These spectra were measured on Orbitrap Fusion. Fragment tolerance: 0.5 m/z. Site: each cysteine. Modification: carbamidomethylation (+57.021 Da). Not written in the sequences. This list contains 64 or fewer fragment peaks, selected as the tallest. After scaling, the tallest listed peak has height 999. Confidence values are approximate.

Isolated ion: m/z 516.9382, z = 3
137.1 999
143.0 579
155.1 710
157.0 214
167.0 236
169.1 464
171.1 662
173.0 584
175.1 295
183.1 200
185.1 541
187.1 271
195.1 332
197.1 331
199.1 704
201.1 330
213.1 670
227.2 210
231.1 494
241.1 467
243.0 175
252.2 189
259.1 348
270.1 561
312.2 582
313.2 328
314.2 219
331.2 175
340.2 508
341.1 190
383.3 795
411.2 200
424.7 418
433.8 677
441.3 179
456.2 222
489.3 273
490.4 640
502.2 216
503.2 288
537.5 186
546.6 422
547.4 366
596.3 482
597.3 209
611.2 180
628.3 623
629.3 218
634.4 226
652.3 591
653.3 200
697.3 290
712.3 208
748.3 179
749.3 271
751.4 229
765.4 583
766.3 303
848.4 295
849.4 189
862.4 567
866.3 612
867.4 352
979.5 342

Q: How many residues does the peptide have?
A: 14 residues in total.

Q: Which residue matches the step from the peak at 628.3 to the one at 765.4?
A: A gap of 137.1 fits histidine (H), residue mass 137.1.

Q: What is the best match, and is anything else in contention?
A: EEVVLLTHGDSVDK(+8.01)
Confidence in the match: 0.99

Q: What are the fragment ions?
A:
mz,ion
137.1,y1-H2O
383.3,y7^2+
155.1,y1
433.8,y8^2+
490.4,y9^2+
628.3,y6
866.3,y8
765.4,y7
270.1,y2
340.2,b3-H2O
231.1,a2
596.3,y11^2+
546.6,y10^2+
547.4,b10^2+
867.4,y8 13C
259.1,b2
979.5,y9
766.3,y7 13C
848.4,y8-H2O
456.2,y4
629.3,y6 13C
252.2,y2-H2O
849.4,y8-H2O 13C
611.2,y6-NH3
748.3,y7-NH3

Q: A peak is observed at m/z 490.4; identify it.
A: The peak at m/z 490.4 is y9^2+: the last 9 residues (LTHGDSVDK), charge 2+.

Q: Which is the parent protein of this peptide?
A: GMP synthase [glutamine-hydrolyzing] (GMPS, P49915), residues 146 to 159.

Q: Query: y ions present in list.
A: y1, y2, y4, y6, y7, y8, y9, y10 and y11.

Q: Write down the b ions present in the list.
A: b2 and b10.